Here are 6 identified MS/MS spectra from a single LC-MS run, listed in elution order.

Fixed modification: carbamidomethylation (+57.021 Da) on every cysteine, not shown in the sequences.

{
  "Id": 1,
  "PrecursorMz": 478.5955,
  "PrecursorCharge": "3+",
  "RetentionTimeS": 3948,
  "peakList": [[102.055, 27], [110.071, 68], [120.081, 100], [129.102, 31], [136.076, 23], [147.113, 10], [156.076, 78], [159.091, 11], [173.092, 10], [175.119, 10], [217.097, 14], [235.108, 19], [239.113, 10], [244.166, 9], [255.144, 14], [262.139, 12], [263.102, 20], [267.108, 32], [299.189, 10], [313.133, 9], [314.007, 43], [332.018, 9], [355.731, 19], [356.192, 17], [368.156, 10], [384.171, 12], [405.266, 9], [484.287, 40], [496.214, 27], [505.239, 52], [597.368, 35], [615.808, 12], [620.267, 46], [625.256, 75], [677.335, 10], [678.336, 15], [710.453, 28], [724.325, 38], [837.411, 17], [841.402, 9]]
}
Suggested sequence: HETQEVLIKTVH (prob. 99%)
Elemental formula: C63H104N18O20 | Error: -1.9 ppm | Protein's organism: Homo sapiens | Measured neutral mass: 1432.765 Da | Residues the ladder does not order: H1-E2
Ion assignments:
y(1)	156.076
y(2)	255.144
y(3)	356.192
y(4)	484.287
y(5)	597.368
y(5)^2	299.189
y(6)	710.453
y(6)^2	355.731
y(7)^2	405.266
b(2)	267.108
b(3)	368.156
b(4)	496.214
b(5)	625.256
b(5)^2	313.133
b(6)	724.325
b(7)	837.411
a(2)	239.113
E immonium	102.055
H immonium	110.071

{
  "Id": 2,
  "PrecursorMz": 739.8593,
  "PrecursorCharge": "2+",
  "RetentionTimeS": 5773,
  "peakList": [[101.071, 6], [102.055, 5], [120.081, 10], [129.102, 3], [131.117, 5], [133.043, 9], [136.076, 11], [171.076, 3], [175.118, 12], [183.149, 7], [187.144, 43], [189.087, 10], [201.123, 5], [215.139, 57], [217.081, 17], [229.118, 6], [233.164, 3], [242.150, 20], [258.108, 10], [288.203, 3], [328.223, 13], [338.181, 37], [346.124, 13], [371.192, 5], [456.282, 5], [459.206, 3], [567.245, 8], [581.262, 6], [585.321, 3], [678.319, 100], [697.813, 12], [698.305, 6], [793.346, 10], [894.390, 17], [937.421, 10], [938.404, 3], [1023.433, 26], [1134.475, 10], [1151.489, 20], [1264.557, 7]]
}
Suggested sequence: TLIQETDPGADYR (prob. 99%)
Elemental formula: C63H99N17O24 | Error: -0.6 ppm | Protein's organism: Homo sapiens | Measured neutral mass: 1477.704 Da | Residues the ladder does not order: T1-L2, G9-D11
Ion assignments:
y(1)	175.118
y(2)	338.181
y(5)	581.262
y(6)	678.319
y(7)	793.346
y(8)	894.390
y(9)	1023.433
y(10)	1151.489
y(11)	1264.557
b(2)	215.139
b(3)	328.223
b(4)	456.282
b(5)	585.321
y(10)-NH3	1134.475
y(10)-H2O^2	567.245
a(2)	187.144
int. TD-CO	189.087
int. TD	217.081
int. IQ	242.150
int. QE	258.108
int. ETD	346.124
int. IQE	371.192
Q immonium	101.071
E immonium	102.055
Y immonium	136.076

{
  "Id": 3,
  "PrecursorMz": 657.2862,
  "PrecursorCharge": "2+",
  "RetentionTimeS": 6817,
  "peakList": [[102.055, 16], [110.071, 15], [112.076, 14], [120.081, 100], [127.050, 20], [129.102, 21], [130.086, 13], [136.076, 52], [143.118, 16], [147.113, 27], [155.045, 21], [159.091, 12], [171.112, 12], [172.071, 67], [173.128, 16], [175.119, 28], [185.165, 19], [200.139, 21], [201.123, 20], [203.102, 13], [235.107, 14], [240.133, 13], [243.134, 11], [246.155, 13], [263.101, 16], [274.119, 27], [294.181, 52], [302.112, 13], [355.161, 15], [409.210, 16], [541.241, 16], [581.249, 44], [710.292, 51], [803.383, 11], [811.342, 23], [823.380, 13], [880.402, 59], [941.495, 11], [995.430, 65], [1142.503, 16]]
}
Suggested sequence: GNFN(deam)GLEGDDFK (prob. 99%)
Elemental formula: C57H80N14O22 | Error: +0.5 ppm | Protein's organism: Homo sapiens | Measured neutral mass: 1312.558 Da | Residues the ladder does not order: G1-N2, G8-D9
Ion assignments:
y(1)	147.113
y(2)	294.181
y(3)	409.210
y(5)	581.249
y(6)	710.292
y(7)	823.380
y(8)	880.402
y(9)	995.430
y(10)	1142.503
b(2)	172.071
y(1)-H2O	129.102
y(1)-NH3	130.086
b(2)-NH3	155.045
b(3)-NH3	302.112
int. GL-CO	143.118
int. GL	171.112
int. FN(deam)-CO	235.107
int. LE	243.134
int. FN(deam)	263.101
E immonium	102.055
F immonium	120.081

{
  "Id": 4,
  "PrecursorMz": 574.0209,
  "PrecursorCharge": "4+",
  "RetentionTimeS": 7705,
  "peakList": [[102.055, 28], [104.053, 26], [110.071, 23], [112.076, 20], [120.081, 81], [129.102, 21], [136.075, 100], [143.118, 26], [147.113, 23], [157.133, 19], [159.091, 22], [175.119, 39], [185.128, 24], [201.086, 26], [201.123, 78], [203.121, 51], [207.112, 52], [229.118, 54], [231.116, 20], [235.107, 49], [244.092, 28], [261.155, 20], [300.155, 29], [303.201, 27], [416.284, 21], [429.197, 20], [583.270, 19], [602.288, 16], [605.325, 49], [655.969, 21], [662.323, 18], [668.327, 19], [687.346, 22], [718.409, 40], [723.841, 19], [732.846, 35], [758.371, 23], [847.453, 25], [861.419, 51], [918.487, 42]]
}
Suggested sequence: MVDQANGIEAVWHDESHLNK (prob. 90%)
Elemental formula: C98H149N29O33S | Error: -2.1 ppm | Protein's organism: Homo sapiens | Measured neutral mass: 2292.054 Da | Residues the ladder does not order: M1-V2, D3-I8, A10-V11, W12-L18
Ion assignments:
y(1)	147.113
y(2)	261.155
y(9)^2	583.270
y(11)^2	668.327
y(12)^2	732.846
b(2)	231.116
y(1)-H2O	129.102
y(12)-H2O^2	723.841
a(2)	203.121
int. GIE	300.155
E immonium	102.055
M immonium	104.053
H immonium	110.071
W immonium	159.091

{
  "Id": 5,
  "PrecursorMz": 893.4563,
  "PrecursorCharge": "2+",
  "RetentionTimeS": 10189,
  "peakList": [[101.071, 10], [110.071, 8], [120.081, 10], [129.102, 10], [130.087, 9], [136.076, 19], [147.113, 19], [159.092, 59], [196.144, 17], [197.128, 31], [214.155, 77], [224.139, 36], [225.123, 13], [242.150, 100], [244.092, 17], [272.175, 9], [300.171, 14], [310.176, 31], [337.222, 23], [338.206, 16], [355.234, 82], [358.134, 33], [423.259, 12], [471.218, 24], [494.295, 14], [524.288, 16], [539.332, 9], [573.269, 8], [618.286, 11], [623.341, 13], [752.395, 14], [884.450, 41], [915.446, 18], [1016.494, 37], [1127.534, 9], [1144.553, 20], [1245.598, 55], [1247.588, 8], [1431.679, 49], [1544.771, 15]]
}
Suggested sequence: QLIWTQTYEEALYK (prob. 99%)
Elemental formula: C84H124N18O25 | Error: -0.3 ppm | Protein's organism: Homo sapiens | Measured neutral mass: 1784.898 Da | Residues the ladder does not order: Q1-L2, Y8-E9
Ion assignments:
y(1)	147.113
y(2)	310.176
y(3)	423.259
y(4)	494.295
y(5)	623.341
y(7)	915.446
y(8)	1016.494
y(9)	1144.553
y(10)	1245.598
y(11)	1431.679
y(12)	1544.771
b(2)	242.150
b(3)	355.234
y(1)-H2O	129.102
y(1)-NH3	130.087
y(9)-NH3	1127.534
b(2)-H2O	224.139
b(2)-NH3	225.123
b(3)-H2O	337.222
b(3)-NH3	338.206
b(4)-NH3	524.288
a(1)	101.071
a(2)	214.155
precursor-H2O^2	884.450
int. IW-CO	272.175
int. IW	300.171
Y immonium	136.076
W immonium	159.092

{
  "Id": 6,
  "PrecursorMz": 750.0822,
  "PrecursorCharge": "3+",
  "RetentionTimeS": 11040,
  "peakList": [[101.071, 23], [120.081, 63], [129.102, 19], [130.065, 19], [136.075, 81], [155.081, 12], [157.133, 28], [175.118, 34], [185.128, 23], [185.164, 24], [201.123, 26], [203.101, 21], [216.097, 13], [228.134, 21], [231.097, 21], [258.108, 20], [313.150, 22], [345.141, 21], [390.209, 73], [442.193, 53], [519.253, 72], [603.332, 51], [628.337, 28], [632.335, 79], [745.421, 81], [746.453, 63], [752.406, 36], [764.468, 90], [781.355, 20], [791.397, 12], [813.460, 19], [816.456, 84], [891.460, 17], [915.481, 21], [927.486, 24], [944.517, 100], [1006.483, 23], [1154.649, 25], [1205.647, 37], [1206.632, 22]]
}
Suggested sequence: VLVHTTLPSQEVQALLEGTGR (prob. 90%)
Elemental formula: C98H166N28O32 | Error: +1.1 ppm | Protein's organism: Homo sapiens | Measured neutral mass: 2247.225 Da | Residues the ladder does not order: V1-L7, P8-E11, G18-G20
Ion assignments:
y(1)	175.118
y(4)	390.209
y(5)	519.253
y(6)	632.335
y(7)	745.421
y(8)	816.456
y(9)	944.517
b(7)	764.468
b(11)	1205.647
b(11)^2	603.332
b(14)^2	752.406
y(9)-NH3	927.486
y(17)-H2O^2	891.460
b(7)-H2O	746.453
a(2)	185.164
int. AL-CO	157.133
int. AL	185.128
int. TT	203.101
int. SQ	216.097
int. VQ	228.134
int. QE	258.108
int. PSQ	313.150
int. SQE	345.141
int. PSQE	442.193
Q immonium	101.071

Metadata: Sample from Homo sapiens. Conditions of this sample: material: colorectal tissue, microdissected cells (FFPE); clinical group: normal mucosa. Fragmentation = HCD.